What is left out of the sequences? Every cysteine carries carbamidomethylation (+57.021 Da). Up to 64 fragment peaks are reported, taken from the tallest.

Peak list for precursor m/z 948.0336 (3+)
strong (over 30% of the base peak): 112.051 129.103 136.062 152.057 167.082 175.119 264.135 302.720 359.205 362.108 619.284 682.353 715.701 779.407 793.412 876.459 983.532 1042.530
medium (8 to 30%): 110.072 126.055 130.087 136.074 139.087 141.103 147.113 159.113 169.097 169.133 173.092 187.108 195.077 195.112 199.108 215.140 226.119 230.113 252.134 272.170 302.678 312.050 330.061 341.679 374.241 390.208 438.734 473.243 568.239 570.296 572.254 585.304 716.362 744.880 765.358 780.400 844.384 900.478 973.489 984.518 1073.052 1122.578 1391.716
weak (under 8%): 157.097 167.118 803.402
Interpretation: no reliable match
Precursor neutral mass: 2841.079 Da

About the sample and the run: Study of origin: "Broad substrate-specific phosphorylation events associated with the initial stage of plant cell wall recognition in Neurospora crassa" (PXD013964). The origin of the sample is Neurospora crassa. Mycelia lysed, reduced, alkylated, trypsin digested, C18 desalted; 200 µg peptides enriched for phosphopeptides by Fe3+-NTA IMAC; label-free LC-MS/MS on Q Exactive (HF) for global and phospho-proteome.